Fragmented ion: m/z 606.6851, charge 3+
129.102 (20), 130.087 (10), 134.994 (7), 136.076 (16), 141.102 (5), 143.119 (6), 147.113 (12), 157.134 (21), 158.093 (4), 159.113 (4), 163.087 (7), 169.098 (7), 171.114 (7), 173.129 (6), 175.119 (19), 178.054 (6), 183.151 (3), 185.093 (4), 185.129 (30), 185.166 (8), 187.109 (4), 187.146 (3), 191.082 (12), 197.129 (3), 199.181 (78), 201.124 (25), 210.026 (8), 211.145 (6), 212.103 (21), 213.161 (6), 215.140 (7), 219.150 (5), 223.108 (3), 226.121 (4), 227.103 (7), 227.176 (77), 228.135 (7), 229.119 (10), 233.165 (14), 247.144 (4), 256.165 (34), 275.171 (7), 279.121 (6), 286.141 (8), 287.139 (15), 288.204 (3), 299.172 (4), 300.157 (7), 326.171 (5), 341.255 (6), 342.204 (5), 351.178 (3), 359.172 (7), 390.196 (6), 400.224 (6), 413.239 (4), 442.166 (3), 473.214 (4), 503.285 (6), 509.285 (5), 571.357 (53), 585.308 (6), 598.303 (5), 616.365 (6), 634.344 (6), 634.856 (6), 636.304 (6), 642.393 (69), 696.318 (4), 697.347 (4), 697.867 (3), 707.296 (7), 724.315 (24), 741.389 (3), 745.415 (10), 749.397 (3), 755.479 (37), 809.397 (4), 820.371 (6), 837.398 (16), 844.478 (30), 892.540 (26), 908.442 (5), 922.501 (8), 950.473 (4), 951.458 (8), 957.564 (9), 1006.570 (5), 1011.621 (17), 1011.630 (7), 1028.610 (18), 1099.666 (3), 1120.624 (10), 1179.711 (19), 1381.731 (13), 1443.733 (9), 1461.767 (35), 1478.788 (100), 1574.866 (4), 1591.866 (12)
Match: LLIPNFNNHIAPSVLR (firm)
Modifications: none; Formula: C84H136N24O21; Monoisotopic mass: 1817.0312 Da; Error: +1.3 ppm; Bonds covered: 12 of 15; Protein: E3 ubiquitin-protein ligase HUL5 (HUL5, P53119); Organism: Saccharomyces cerevisiae
Assignments:
m/z 141.102: AP-CO internal
m/z 157.134: IA-CO internal
m/z 158.093: y1-NH3
m/z 159.113: SV-CO internal
m/z 169.098: AP internal
m/z 175.119: y1
m/z 183.151: IP-CO internal
m/z 185.093: PS internal
m/z 185.129: IA internal
m/z 185.166: VL-CO internal
m/z 187.109: SV internal
m/z 199.181: a2
m/z 211.145: IP internal
m/z 212.103: PN internal
m/z 213.161: VL internal
m/z 227.176: b2
m/z 288.204: y2
m/z 359.172: PNF internal
m/z 473.214: PNFN internal
m/z 571.357: y5
m/z 634.344: y11++
m/z 642.393: y6
m/z 724.315: PNFNNH internal
m/z 755.479: y7
m/z 892.540: y8
m/z 1006.570: y9
m/z 1120.624: y10
m/z 1381.731: y12
m/z 1461.767: y13-NH3
m/z 1478.788: y13
m/z 1591.866: y14

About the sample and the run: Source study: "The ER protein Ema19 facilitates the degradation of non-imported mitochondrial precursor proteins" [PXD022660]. Organisms in this study: Chlamydomonas reinhardtii and Saccharomyces cerevisiae. The study asks how the ER membrane protein Ema19 affects the fate of mitochondrial precursor proteins that fail to be imported in yeast. The sample: material: cell lysate; medium: full medium with 2% glucose; extract: GFP-Trap co-immunoprecipitation, on-bead tryptic digest. The sample was digested using trypsin. Instrument | Q Exactive HF. Where isotope peaks gave a fragment's charge, it was converted to its singly charged m/z.